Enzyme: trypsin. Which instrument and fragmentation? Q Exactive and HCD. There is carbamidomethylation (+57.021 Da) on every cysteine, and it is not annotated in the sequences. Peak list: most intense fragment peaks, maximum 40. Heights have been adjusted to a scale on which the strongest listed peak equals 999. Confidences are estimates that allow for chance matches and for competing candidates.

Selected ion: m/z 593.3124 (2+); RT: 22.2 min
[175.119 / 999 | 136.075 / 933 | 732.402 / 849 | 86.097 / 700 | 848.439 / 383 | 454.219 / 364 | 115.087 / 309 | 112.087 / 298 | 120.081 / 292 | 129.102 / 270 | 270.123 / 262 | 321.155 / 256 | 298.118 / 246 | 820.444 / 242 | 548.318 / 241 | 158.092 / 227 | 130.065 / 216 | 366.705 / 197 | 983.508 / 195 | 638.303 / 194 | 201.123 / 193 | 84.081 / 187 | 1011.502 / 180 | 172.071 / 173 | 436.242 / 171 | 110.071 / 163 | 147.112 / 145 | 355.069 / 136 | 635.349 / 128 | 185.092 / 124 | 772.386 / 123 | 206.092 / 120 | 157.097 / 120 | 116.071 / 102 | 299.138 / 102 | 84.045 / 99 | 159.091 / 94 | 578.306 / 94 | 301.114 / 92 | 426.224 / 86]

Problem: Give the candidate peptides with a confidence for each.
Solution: [-17.0265]-QWRPSPLYR (prob. 0.99)

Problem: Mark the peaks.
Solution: 84.045 -> a1 | 86.097 -> Imm-L/I | 112.087 -> Imm-R-NH3 | 136.075 -> Imm-Y | 157.097 -> internal-PS-CO | 158.092 -> y1-NH3 | 159.091 -> Imm-W | 175.119 -> y1 | 185.092 -> internal-PS | 270.123 -> a2 | 298.118 -> b2 | 321.155 -> y2-NH3 | 366.705 -> y6(2+) | 426.224 -> a3 | 436.242 -> y7-NH3(2+) | 454.219 -> b3 | 548.318 -> y4 | 635.349 -> y5 | 638.303 -> b5 | 732.402 -> y6 | 820.444 -> a7 | 848.439 -> b7 | 983.508 -> a8 | 1011.502 -> b8

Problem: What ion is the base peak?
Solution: The ion at m/z 175.119 is y1, corresponding to the last residue (R), charge 1+.

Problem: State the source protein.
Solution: Tryptophan synthase beta chain (trpB, A3DER4, Acetivibrio thermocellus), residues 79 to 87.